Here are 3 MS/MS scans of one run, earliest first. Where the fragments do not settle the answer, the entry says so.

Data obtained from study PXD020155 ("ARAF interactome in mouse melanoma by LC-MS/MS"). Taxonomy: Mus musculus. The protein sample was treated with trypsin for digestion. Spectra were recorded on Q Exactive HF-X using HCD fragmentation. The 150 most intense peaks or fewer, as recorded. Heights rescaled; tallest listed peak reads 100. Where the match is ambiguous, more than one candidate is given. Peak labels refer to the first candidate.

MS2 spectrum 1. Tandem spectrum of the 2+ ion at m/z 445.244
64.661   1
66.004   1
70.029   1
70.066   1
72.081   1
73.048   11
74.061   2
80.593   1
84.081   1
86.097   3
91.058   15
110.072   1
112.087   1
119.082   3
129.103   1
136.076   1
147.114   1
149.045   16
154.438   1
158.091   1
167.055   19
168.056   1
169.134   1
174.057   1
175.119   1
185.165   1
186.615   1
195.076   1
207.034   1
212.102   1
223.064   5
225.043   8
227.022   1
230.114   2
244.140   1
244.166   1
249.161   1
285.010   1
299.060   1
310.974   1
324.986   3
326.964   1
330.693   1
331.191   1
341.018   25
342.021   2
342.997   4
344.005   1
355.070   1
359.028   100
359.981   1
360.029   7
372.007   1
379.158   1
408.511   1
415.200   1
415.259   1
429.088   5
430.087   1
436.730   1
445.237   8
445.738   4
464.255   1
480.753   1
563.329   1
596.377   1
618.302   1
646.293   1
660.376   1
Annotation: 147.114 y1, 464.255 y4, 563.329 y5, 660.376 y6, 330.693 y6++, 230.114 b2, 129.103 y1-H2O, 596.377 y6-CH4SO, 212.102 b2-H2O, 74.061 a1, 436.730 precursor-NH3++, 70.066 Imm-P, 72.081 Imm-V, 84.081 Imm-K-NH3, 331.191 y6++ isotope
Top candidate: TQPVAM(ox)VK (low)
Precursor neutral mass: 888.473 Da

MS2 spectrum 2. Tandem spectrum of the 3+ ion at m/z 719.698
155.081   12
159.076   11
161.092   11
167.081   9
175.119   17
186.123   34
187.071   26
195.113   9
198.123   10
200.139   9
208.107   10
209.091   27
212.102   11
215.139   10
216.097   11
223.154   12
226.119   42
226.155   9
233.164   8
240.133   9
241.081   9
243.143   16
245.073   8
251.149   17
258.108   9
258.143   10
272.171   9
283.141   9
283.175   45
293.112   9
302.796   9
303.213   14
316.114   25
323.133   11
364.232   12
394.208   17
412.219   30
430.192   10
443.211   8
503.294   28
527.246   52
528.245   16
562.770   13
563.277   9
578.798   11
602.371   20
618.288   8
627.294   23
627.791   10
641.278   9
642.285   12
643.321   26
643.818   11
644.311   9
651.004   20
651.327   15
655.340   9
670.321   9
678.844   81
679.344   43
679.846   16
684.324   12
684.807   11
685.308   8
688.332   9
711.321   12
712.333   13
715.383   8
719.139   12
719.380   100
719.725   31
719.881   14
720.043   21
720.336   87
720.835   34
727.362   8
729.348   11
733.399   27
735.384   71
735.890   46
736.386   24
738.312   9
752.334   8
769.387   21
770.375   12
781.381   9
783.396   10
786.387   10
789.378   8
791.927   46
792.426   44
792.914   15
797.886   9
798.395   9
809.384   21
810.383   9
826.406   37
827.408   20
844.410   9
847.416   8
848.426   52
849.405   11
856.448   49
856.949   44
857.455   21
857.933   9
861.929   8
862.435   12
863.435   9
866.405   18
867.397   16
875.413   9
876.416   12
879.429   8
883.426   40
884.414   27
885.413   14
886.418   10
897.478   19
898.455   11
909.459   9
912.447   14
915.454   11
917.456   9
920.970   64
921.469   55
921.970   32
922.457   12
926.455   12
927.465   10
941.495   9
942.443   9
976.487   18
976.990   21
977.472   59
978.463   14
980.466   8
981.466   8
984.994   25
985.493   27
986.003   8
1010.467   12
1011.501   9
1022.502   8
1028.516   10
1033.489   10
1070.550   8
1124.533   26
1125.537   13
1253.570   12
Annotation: 175.119 y1, 272.171 y2, 578.798 y10++, 643.321 y11++, 678.844 y12++, 735.384 y13++, 791.927 y14++, 856.448 y15++, 920.970 y16++, 984.994 y17++, 1028.516 y18++, 909.459 y8-NH3, 912.447 y16-NH3++, 976.487 y17-NH3++, 783.396 b7-H2O, 161.092 a2, 643.818 y11++ isotope, 679.344 y12++ isotope, 679.846 y12++ 2nd isotope, 735.890 y13++ isotope, 736.386 y13++ 2nd isotope, 792.426 y14++ isotope, 856.949 y15++ isotope, 857.455 y15++ 2nd isotope, 921.469 y16++ isotope, 921.970 y16++ 2nd isotope, 976.990 y17-NH3++ isotope, 985.493 y17++ isotope, 986.003 y17++ 2nd isotope
Top candidate: TSQEELLAEMVQGQNRAPR (very high)
Protein match: Zinc finger CCCH domain-containing protein 14 (Zc3h14, Q8BJ05); Precursor neutral mass: 2156.072 Da

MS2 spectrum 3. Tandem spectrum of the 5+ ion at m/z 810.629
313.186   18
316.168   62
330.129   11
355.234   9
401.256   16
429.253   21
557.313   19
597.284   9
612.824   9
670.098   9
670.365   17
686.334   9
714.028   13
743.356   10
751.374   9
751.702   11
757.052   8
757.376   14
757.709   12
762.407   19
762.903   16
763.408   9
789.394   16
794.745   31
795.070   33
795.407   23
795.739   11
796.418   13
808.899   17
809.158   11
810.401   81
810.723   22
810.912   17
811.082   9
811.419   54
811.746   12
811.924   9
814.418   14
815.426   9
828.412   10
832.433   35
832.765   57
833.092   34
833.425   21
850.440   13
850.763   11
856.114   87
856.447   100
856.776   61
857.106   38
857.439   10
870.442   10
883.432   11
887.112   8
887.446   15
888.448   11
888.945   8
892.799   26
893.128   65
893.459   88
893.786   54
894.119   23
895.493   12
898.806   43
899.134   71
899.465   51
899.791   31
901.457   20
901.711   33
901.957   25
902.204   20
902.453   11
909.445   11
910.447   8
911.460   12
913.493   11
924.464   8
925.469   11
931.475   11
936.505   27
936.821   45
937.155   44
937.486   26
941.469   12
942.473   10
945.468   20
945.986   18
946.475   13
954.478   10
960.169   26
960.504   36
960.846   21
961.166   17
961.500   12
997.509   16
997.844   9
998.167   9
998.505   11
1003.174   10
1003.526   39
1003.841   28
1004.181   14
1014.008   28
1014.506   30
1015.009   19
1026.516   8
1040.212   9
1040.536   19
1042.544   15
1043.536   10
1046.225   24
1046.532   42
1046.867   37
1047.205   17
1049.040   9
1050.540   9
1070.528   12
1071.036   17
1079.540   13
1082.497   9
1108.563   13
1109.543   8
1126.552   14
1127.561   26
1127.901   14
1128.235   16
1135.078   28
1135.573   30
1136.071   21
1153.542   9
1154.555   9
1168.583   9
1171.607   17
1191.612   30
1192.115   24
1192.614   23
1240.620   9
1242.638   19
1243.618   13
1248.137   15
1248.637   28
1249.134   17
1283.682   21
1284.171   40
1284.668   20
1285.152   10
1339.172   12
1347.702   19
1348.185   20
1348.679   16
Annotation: 612.824 y10++, 762.407 y13++, 945.468 y16++, 1014.008 y17++, 1070.528 y18++, 714.028 y18+++, 1135.078 y19++, 757.052 y19+++, 1191.612 y20++, 794.745 y20+++, 1248.137 y21++, 832.433 y21+++, 1283.682 y22++, 856.114 y22+++, 1347.702 y23++, 898.806 y23+++, 936.505 y24+++, 960.169 y25+++, 1003.174 y26+++, 316.168 b3, 429.253 b4, 557.313 b5, 1042.544 b10, 1171.607 b11, 1242.638 b12, 1126.552 y19-NH3++, 1339.172 y23-NH3++, 895.493 b9-H2O, 401.256 a4, 313.186 int(AIQ), 330.129 int(EEA), 355.234 int(LIQ), 762.903 y13++ isotope, 763.408 y13++ 2nd isotope, 832.765 y21+++ isotope, 856.447 y22+++ isotope, 856.776 y22+++ 2nd isotope, 857.106 y22+++ 3rd isotope, 899.134 y23+++ isotope, 899.465 y23+++ 2nd isotope, 960.504 y25+++ isotope, 960.846 y25+++ 2nd isotope, 1014.506 y17++ isotope, 1015.009 y17++ 2nd isotope, 1071.036 y18++ isotope, 1135.573 y19++ isotope, 1136.071 y19++ 2nd isotope, 1192.115 y20++ isotope, 1192.614 y20++ 2nd isotope, 1248.637 y21++ isotope, 1249.134 y21++ 2nd isotope
Top candidate: MALIQLGSVEEAIQALIELHNHDLGENHHLRVSFSK (high)
Protein match: Polypyrimidine tract-binding protein 3 (Ptbp3, Q8BHD7); Precursor neutral mass: 4048.109 Da